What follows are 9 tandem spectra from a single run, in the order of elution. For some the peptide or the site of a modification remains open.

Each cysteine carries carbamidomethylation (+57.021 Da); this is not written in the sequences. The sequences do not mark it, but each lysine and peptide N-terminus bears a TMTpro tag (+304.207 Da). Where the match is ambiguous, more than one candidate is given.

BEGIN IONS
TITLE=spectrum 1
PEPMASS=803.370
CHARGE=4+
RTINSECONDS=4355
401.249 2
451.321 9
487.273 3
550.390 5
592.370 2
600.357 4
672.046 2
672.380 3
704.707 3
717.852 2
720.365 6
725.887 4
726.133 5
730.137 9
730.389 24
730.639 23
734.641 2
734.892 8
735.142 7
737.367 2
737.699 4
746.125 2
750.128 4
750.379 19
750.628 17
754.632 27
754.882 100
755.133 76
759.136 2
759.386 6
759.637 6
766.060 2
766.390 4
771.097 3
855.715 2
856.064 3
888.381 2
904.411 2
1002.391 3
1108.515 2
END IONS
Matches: unknown

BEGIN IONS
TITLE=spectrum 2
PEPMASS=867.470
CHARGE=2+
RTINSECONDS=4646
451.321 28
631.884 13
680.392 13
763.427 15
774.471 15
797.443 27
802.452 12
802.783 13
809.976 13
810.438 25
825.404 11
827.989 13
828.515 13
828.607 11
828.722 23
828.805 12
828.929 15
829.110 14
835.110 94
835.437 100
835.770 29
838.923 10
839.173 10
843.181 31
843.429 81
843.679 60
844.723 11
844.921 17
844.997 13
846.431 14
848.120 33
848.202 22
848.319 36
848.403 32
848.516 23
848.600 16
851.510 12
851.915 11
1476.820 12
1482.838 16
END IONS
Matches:
  ENILVES[+79.9663]NK 60%
  something else 40%
Explained peaks: {"y1 +K": 451.32, "b4": 774.47, "y4-H3PO4": 763.43}

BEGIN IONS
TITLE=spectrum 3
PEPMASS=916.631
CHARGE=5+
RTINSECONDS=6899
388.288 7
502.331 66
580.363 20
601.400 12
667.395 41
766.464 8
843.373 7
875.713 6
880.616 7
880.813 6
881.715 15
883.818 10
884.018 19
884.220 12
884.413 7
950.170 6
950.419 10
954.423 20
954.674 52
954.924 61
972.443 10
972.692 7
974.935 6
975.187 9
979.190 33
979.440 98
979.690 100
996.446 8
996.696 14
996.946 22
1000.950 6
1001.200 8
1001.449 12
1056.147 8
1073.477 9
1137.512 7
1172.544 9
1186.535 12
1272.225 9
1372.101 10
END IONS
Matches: no reliable match

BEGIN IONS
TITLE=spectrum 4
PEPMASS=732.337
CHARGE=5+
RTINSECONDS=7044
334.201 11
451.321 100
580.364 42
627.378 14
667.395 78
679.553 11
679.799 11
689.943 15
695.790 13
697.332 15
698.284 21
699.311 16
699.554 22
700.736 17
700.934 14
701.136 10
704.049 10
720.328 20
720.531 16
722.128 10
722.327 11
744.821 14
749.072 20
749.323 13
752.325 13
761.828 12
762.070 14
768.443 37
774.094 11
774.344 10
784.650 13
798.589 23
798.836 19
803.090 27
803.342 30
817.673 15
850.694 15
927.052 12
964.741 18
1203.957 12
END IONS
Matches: not identified

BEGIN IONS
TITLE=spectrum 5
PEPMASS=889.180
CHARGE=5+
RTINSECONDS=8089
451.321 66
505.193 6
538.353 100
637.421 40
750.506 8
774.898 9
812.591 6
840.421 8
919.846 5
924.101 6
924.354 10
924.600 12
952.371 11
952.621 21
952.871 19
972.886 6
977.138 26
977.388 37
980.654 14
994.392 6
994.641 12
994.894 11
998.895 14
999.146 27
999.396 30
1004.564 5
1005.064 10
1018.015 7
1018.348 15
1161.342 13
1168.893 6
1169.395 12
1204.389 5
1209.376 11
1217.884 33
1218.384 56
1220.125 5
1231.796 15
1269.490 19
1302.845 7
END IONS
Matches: unknown

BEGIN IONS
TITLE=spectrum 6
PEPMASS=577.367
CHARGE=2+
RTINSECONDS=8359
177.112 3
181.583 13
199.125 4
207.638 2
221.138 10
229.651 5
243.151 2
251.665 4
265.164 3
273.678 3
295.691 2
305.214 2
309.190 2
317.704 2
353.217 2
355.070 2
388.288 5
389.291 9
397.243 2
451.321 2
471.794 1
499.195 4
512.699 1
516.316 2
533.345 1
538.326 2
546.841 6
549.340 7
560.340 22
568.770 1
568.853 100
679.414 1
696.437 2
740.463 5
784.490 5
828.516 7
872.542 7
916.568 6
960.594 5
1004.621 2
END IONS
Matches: no confident match

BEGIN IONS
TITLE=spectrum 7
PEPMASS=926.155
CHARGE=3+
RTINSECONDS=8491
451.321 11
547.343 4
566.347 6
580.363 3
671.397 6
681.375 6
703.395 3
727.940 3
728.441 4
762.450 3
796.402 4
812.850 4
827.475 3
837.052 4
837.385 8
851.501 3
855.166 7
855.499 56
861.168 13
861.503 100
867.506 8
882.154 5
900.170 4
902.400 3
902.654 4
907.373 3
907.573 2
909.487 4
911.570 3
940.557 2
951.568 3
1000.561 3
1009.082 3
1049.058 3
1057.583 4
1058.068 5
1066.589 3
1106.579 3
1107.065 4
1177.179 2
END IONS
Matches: unknown

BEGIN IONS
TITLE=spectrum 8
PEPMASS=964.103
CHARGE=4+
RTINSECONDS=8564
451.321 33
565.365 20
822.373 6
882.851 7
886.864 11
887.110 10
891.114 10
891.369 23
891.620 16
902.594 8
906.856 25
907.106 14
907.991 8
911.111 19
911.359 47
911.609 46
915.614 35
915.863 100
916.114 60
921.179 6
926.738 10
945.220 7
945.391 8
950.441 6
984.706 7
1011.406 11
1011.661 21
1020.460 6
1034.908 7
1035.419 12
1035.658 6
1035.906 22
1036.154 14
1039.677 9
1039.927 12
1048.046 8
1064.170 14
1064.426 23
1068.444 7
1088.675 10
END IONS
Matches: not identified

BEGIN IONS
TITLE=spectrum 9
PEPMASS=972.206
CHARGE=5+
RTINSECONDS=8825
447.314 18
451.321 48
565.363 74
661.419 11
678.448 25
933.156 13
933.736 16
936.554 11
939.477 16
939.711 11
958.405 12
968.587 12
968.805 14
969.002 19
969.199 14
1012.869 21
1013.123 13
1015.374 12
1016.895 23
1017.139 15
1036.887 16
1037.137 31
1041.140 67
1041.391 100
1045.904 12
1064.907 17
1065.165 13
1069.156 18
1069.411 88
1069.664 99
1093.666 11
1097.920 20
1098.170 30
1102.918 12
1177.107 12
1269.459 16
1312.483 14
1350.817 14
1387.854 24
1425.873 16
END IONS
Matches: unassigned

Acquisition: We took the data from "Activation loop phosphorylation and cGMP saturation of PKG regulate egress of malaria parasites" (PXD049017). Sample source (organism): Plasmodium falciparum 3D7. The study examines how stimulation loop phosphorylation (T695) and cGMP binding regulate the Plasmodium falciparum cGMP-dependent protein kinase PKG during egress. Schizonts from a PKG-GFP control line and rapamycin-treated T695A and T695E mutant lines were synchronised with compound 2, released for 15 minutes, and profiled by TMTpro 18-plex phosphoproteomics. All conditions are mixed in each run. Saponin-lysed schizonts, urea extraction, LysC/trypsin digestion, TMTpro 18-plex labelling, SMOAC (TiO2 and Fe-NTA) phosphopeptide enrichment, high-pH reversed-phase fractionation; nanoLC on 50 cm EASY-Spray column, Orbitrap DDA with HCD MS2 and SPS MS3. Experimental condition: strain: 3D7; material: schizonts; treatment: compound 2 for 2 h then washout for 15 min; extract: phosphopeptides (SMOAC TiO2 and Fe-NTA), high pH reversed-phase fraction; tmt mix: PKG-GFP control, pkg T695A and pkg T695E lines (rapamycin treated), 3 biological x 2 technical replicates; fraction: 4. enzyme=trypsin. Instrument: Orbitrap Eclipse, CID.